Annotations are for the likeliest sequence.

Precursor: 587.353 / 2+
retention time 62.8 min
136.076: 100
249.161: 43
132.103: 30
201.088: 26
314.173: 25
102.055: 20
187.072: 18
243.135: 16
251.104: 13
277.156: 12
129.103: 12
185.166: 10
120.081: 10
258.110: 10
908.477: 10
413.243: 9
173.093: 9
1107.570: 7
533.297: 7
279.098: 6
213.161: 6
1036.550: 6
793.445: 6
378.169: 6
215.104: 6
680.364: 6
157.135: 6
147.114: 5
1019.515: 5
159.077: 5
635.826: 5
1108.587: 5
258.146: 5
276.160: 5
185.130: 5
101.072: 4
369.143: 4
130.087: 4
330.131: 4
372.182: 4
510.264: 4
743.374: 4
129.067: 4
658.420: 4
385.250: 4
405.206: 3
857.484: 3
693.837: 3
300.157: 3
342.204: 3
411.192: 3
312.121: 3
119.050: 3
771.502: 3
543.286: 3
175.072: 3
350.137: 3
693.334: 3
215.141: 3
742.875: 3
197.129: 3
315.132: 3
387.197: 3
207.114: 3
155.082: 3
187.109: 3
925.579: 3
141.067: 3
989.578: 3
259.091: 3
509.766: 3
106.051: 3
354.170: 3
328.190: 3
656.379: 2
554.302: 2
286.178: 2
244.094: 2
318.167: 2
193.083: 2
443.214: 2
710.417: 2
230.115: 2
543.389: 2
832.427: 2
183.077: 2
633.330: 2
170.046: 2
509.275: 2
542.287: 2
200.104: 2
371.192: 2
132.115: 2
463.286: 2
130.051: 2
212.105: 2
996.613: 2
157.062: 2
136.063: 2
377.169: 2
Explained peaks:
147.114: y1
543.389: y5
658.420: y6
771.502: y7
989.578: y9
185.130: b2
857.484: b8
129.103: y1-18
130.087: y1-17
925.579: y9-64
996.613: y10-64
157.135: a2
Peptide: IAAM[+15.9949]IDILGIK
Match confidence: very likely, 90%
Also possible: none
Mods: oxidation on M4
Molecular formula: C53H96N12O15S
Monoisotopic mass: 1172.6839 Da
Backbone bonds with an ion: 6 of 10
Neutral mass: 1172.691 Da
Order not fixed by the main ion series: I1-A2, A3-M4, G9-I10
Another precursor seems to contribute: YLVDYAQDLFKEEK/3 at m/z 587.63, with b2 277.156, y4 533.297, y5 680.364, y6 793.445, y7 908.477, y9 1107.570

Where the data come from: The material is from Saccharomyces cerevisiae. Conditions of this sample: material: mitochondria; genotype: fmp40 deletion; method: Orbitrap Exploris 480, DDA positive mode. For digestion, trypsin was used. Precursors were fragmented using HCD.